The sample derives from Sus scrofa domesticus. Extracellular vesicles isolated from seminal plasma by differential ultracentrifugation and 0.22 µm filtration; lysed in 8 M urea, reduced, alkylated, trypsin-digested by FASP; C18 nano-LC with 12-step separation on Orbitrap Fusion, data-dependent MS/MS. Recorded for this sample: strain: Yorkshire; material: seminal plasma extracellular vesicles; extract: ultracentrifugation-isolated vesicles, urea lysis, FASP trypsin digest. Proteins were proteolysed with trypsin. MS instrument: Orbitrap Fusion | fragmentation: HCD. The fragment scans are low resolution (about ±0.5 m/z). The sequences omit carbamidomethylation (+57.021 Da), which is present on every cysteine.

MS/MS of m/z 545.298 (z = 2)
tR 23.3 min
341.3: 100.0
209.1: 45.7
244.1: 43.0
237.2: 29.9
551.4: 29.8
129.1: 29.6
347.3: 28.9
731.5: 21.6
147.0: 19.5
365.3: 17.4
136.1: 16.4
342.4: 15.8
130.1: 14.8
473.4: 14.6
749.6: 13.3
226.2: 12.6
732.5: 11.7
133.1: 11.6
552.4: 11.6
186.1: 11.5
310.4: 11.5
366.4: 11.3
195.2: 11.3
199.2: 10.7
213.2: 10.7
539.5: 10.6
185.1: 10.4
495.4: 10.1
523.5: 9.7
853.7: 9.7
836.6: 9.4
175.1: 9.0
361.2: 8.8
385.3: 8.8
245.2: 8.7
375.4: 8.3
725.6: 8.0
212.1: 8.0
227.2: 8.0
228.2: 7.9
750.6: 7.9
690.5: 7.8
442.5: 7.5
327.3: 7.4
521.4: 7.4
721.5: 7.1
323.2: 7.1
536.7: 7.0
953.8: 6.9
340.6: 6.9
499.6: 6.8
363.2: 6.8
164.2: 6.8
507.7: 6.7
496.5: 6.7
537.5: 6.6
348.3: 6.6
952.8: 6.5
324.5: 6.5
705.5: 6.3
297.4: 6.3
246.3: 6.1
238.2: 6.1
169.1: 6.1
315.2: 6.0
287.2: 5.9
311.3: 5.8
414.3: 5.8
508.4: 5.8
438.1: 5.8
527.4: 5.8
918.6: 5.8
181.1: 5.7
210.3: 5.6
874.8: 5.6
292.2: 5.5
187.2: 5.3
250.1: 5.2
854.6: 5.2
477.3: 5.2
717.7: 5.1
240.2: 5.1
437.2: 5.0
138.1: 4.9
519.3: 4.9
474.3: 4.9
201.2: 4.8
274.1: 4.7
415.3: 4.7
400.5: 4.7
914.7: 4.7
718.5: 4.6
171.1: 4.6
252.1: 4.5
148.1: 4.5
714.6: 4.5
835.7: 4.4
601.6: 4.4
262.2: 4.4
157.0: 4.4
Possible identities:
  HVQWPTPPK, very high
Modifications: none
Monoisotopic mass: 1088.5767 Da
Explained intensity: 38%
Source protein: Unconventional myosin-Id (MYO1D, A0A0B8RTG1)
Residues: 759-767
Protein's organism: Sus scrofa
Observed mass: 1088.581 Da
Order not fixed by the main ion series: H1-V2, P5-T6, P8-K9
Fragment ions:
| m/z | ion |
|---|---|
| 244.1 | y2 |
| 341.3 | y3 |
| 539.5 | y5 |
| 725.6 | y6 |
| 853.7 | y7 |
| 237.2 | b2 |
| 365.3 | b3 |
| 551.4 | b4 |
| 749.6 | b6 |
| 375.4 | b6++ |
| 226.2 | y2-H2O |
| 521.4 | y5-H2O |
| 347.3 | b3-H2O |
| 209.1 | a2 |
| 721.5 | a6 |
| 552.4 | b4 isotope |
| 750.6 | b6 isotope |
| 854.6 | y7 isotope |